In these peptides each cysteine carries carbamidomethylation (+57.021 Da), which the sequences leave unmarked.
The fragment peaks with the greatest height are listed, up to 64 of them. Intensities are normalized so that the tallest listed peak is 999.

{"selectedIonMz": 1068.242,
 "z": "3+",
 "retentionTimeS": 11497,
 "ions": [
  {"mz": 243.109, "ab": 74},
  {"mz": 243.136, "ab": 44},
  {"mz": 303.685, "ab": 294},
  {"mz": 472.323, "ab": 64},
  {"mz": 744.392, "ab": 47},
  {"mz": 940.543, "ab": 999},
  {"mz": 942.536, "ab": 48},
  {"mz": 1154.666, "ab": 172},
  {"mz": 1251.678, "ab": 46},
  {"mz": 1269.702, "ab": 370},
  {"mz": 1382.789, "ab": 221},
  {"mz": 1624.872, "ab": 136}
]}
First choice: TILESFASSSLESLINQIDTLPELEALIR (weak)
Observed mass: 3201.704 Da
Interpreted peaks:
243.11,internal-NQ
472.32,y4
744.39,b7-H2O
940.54,y8
1154.67,y10
1251.68,y11-H2O
1269.70,y11
1382.79,y12
1624.87,y14

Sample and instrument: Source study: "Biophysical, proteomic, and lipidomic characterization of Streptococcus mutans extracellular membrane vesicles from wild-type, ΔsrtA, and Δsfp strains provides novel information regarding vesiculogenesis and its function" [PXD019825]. The specimen is from Streptococcus mutans serotype C. Experimental condition: material: cytoplasmic membrane; medium: Terleckyj defined medium; genotype: wild type. Proteolysis: trypsin. Acquired on Q Exactive HF.